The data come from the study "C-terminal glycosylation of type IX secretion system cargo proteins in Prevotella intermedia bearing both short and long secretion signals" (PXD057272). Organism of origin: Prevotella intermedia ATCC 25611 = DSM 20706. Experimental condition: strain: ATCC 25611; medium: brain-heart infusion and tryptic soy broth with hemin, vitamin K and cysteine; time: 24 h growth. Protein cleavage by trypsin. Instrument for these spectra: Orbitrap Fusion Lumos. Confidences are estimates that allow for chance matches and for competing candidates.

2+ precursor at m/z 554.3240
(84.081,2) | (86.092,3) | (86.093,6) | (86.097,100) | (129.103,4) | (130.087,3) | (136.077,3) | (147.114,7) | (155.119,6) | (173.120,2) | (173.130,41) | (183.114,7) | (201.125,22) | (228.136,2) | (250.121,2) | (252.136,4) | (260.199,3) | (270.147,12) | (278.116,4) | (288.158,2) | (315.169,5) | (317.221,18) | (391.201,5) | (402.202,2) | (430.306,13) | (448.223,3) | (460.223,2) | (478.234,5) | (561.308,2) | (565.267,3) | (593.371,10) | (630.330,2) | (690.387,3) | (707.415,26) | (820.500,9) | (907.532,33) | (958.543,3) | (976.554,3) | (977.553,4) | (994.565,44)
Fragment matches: 84.08 [Imm-K-NH3], 86.10 [Imm-L/I], 129.10 [y1-H2O], 130.09 [y1-NH3], 136.08 [Imm-Y], 147.11 [y1], 173.13 [a2], 183.11 [b2-H2O], 201.13 [b2], 228.14 [int IN], 250.12 [int NY-CO], 260.20 [y2], 270.15 [b3-H2O], 278.12 [int NY], 288.16 [b3], 315.17 [int SIN], 317.22 [y3], 391.20 [int INY], 402.20 [int SSIN], 430.31 [y4], 448.22 [int NYLG], 478.23 [int SINY], 593.37 [y5], 690.39 [y6-NH3], 707.42 [y6], 820.50 [y7], 907.53 [y8], 976.55 [y9-H2O], 977.55 [y9-H2O isotope], 994.57 [y9]
Ranked matches:
1. ISSINYLGLK [50%]
2. ISSINYIGLK [50%]
Leucine and isoleucine cannot be told apart here.